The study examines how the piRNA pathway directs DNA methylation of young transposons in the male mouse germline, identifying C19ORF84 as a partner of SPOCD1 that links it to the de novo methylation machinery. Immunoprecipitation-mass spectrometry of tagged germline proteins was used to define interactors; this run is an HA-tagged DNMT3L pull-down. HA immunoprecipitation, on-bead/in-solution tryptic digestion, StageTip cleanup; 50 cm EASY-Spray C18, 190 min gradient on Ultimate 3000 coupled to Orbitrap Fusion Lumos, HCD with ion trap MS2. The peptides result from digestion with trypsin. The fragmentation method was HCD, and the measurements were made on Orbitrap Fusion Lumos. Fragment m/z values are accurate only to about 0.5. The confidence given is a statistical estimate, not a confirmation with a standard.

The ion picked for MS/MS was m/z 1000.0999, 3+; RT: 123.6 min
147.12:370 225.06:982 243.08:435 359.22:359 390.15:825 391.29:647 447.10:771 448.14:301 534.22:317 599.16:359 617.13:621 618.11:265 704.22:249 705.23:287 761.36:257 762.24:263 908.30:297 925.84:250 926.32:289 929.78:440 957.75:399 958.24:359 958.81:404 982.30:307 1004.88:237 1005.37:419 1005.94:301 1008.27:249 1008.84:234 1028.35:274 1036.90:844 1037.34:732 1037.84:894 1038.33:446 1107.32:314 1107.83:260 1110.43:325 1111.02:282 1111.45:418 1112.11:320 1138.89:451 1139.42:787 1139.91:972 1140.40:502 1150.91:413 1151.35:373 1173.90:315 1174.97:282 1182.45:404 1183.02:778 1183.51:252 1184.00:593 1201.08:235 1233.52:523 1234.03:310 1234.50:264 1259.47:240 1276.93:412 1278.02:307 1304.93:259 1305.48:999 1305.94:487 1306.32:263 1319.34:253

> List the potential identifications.
(ac)-SLFGSTSGFGTGGTSM(ox)FGSTTTDNHNPM(ox)K (very high)

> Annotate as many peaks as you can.
1305.48: y26(2+), 1036.90: y20(2+), 390.15: b3, 1139.42: y22(2+), 447.10: b4, 1233.52: y24(2+), 929.78: y17(2+), 243.08: b2, 1276.93: y25(2+), 1182.45: y23(2+), 957.75: y18(2+), 147.12: y1, 1110.43: y21(2+), 534.22: b5, 448.14: b4 13C, 908.30: b9-H2O, 926.32: b9, 1028.35: y20-NH3(2+) or y20-H2O(2+), 761.36: b8-H2O, 1008.27: y19(2+), 704.22: b7-H2O, 1004.88: b21-H2O(2+)

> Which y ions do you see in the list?
y1, y17, y18, y19, y20, y21, y22, y23, y24, y25 and y26.